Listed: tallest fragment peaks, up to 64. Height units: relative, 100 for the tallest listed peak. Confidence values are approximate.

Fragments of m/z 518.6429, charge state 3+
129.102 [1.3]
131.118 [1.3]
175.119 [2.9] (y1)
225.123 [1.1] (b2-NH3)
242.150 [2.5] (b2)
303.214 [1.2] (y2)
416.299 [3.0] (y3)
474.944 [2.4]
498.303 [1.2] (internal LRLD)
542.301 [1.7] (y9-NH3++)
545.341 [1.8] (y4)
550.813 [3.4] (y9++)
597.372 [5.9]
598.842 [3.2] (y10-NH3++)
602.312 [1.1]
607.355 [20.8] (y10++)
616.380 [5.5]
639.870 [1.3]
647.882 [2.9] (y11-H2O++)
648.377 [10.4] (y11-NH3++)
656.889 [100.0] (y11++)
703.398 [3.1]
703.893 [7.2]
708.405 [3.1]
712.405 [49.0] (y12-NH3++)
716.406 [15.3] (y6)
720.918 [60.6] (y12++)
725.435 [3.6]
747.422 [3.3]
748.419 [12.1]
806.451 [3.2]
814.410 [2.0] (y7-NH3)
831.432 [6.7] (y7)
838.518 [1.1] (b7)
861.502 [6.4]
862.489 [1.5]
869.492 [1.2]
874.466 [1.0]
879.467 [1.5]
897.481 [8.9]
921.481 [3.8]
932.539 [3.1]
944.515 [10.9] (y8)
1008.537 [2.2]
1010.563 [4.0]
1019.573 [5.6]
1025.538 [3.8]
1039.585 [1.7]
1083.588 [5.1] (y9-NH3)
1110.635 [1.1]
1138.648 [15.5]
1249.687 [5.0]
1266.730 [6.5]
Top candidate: LQVLRLDGNEIKR [0.99]
PTMs: none | Theoretical neutral mass: 1552.9049 Da | Error: +1.3 ppm | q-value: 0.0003

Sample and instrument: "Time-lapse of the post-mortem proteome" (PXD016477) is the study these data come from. Taxonomy: Mus musculus. Sample details: strain: CBB6F1; material: mandible (dentary); genotype: wild type; treatment: post-mortem at 21 °C; time: 24 h post-mortem. The enzyme used for digestion was trypsin. Instrument = Q Exactive.